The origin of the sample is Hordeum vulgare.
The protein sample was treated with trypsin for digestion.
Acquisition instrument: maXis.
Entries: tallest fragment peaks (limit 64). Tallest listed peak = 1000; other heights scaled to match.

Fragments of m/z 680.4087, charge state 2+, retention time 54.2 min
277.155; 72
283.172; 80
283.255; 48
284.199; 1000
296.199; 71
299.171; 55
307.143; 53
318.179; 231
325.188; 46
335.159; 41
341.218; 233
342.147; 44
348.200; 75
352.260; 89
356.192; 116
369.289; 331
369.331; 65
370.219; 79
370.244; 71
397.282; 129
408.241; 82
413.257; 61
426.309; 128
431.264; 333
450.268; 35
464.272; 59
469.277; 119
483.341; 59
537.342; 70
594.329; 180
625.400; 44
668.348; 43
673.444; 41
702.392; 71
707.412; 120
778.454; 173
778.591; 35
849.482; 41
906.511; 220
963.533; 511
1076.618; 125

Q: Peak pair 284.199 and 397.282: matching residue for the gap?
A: Here the gap is 113.083, a match for leucine or isoleucine (L/I) with its residue mass of 113.084.

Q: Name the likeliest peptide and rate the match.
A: LGLLGGAALYLGNK
Estimated confidence: 0.99

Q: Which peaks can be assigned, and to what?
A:
277.16	int(LY)
284.20	b3
299.17	int(LGGA)
318.18	y3
341.22	int(GLLG)
369.29	a4
397.28	b4
413.26	y4-H2O
431.26	y4
594.33	y5
707.41	y6
778.45	y7
849.48	y8
906.51	y9
963.53	y10
1076.62	y11

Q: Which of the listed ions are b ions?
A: b3 and b4.